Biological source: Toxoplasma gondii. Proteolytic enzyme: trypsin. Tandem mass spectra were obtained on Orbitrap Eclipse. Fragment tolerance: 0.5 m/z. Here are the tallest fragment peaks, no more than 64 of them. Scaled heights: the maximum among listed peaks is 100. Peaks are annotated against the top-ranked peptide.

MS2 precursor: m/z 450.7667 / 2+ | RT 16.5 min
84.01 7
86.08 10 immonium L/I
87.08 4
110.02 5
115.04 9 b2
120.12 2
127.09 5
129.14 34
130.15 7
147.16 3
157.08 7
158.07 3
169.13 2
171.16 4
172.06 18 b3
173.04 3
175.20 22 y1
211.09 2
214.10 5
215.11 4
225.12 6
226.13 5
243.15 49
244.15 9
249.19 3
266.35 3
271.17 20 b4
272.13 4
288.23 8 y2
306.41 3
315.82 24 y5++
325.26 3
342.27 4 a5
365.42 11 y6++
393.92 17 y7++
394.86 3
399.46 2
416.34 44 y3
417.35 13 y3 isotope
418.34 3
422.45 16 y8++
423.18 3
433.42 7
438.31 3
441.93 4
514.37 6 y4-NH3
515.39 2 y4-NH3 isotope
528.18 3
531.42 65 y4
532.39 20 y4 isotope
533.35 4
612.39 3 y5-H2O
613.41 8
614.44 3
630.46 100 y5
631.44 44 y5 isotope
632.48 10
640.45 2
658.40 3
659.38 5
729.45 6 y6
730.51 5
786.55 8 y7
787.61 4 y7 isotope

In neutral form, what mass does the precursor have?
Computed: 899.519 Da. Method: (m/z − 1.00728) × 2.

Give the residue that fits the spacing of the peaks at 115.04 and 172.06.
Gap: 57.02 | Match: glycine (G) | Residue mass: 57.02

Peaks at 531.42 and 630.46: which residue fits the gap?
The gap equals 99.04 and corresponds to valine (V), which has a residue mass of 99.07.

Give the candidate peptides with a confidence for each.
GGGVVDKLR
Confidence in the match: 0.99
Lower-ranked matches: n/a

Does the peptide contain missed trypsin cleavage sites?
Yes, 1: after K7.

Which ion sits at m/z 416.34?
m/z 416.34 is assigned as y3, that is, the last 3 residues (KLR), charge 1+.

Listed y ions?
y1, y2, y3, y4, y5, y6, y7 and y8.

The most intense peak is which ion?
m/z 630.46 represents y5, namely the last 5 residues (VDKLR), charge 1+.